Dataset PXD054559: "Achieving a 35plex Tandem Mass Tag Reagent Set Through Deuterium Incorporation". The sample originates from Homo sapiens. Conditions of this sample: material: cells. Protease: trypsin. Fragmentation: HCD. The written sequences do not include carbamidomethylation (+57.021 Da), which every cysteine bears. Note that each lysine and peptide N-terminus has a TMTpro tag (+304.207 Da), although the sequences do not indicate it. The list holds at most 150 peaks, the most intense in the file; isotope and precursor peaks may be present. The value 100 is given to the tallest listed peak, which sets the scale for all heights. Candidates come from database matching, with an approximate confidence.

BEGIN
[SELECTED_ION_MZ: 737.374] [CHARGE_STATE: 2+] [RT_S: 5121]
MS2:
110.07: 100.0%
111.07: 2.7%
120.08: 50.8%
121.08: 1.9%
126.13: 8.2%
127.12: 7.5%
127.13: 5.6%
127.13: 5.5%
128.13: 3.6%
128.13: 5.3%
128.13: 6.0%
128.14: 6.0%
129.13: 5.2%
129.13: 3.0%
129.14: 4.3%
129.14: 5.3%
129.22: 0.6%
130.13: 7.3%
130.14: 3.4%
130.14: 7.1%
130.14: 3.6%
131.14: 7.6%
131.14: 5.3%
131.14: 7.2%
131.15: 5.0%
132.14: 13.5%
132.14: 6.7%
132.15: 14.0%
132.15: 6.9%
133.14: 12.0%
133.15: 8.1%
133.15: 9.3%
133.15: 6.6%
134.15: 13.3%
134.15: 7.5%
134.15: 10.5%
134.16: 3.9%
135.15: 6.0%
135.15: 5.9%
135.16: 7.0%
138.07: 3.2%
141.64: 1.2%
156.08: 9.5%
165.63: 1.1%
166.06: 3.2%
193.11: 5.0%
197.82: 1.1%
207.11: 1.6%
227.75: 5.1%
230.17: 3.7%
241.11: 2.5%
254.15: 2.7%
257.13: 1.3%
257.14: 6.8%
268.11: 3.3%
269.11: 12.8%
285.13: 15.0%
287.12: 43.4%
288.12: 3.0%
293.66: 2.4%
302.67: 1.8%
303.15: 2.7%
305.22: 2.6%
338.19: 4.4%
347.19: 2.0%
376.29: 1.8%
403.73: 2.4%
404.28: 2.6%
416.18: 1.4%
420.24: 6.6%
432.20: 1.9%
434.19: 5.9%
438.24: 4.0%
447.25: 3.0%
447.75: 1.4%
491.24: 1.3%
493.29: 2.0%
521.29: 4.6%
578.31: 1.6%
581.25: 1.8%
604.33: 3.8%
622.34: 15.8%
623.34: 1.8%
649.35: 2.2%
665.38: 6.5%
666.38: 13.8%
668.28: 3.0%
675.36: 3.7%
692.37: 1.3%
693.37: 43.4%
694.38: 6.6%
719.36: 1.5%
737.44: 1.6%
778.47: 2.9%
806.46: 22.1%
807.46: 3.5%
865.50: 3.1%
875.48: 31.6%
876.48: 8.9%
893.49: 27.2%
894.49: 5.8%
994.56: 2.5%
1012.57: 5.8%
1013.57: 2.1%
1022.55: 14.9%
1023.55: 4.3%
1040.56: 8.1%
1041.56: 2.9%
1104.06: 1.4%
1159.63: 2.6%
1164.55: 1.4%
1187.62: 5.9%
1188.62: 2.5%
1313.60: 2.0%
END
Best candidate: DTTALSFFHM
Conf.: very strong
Modified residues: only the fixed ones | Formula: C61[13C]7H101N13[15N]2O19S | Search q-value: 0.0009 | From protein: Leucine-rich PPR motif-containing protein, mitochondrial (LRPPRC, P42704) | Neutral mass: 1472.733 Da | Stretches of unproven order: H9-M10
Peak identities:
110.07 → immonium H
111.07 → immonium H isotope
120.08 → immonium F
121.08 → immonium F isotope
126.13 → tag reporter
127.12 → tag reporter
127.13 → tag reporter
127.13 → tag reporter
128.13 → tag reporter
128.13 → tag reporter
128.13 → tag reporter
128.14 → tag reporter
129.13 → tag reporter
129.13 → tag reporter
129.14 → tag reporter
129.14 → tag reporter
130.13 → tag reporter
130.14 → tag reporter
130.14 → tag reporter
130.14 → tag reporter
131.14 → tag reporter
131.14 → tag reporter
131.14 → tag reporter
131.15 → tag reporter
132.14 → tag reporter
132.14 → tag reporter
132.15 → tag reporter
132.15 → tag reporter
133.14 → tag reporter
133.15 → tag reporter
133.15 → tag reporter
133.15 → tag reporter
134.15 → tag reporter
134.15 → tag reporter
134.15 → tag reporter
134.16 → tag reporter
135.15 → tag reporter
135.15 → tag reporter
135.16 → tag reporter
257.14 → int FH-CO
269.11 → y2-H2O
285.13 → int FH
287.12 → y2
288.12 → y2 isotope
305.22 → intact tag
420.24 → b1
432.20 → int FFH
434.19 → y3
493.29 → a2
521.29 → b2
581.25 → y4
604.33 → b3-H2O
622.34 → b3
623.34 → b3 isotope
665.38 → a4
668.28 → y5
675.36 → b4-H2O
693.37 → b4
694.38 → b4 isotope
778.47 → a5
806.46 → b5
807.46 → b5 isotope
865.50 → a6
875.48 → b6-H2O
876.48 → b6-H2O isotope
893.49 → b6
894.49 → b6 isotope
1012.57 → a7
1013.57 → a7 isotope
1022.55 → b7-H2O
1023.55 → b7-H2O isotope
1040.56 → b7
1041.56 → b7 isotope
1159.63 → a8
1187.62 → b8
1188.62 → b8 isotope